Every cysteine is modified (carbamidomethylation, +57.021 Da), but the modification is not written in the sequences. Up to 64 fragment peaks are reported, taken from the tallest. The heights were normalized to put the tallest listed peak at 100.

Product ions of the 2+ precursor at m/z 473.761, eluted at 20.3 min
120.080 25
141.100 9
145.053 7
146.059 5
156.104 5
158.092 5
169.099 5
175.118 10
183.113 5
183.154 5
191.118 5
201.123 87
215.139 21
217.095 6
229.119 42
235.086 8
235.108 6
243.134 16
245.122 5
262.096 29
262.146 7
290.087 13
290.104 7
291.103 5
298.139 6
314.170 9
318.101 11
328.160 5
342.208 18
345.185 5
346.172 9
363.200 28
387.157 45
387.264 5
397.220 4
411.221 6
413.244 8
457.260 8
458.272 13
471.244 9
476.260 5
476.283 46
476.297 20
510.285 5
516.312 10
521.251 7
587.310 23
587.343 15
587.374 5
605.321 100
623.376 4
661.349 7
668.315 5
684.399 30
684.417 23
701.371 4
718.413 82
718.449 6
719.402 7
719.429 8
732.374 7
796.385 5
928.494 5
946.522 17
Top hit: DLLELTSR, probability 99%
Mods: none | Formula: C40H71N11O15 | Matched intensity: 56% | Bonds covered: 6 of 7 | Stretches of unproven order: D1-L2
Annotation:
| m/z | ion |
|---|---|
| 605.32 | y5 |
| 201.12 | a2 |
| 718.41 | y6 |
| 476.28 | y4 |
| 229.12 | b2 |
| 363.20 | y3 |
| 587.31 | y5-H2O |
| 215.14 | LT internal |
| 342.21 | b3 |
| 946.52 | parent |
| 243.13 | LE internal |
| 458.27 | y4-H2O |
| 175.12 | y1 |
| 346.17 | y3-NH3 |
| 471.24 | b4 |
| 262.15 | y2 |
| 345.19 | y3-H2O |
| 245.12 | y2-NH3 |
| 158.09 | y1-NH3 |
| 701.37 | y6-NH3 |

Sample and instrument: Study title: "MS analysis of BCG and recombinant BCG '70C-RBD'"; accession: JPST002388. Protein cleavage by trypsin. Data were collected on TripleTOF 5600.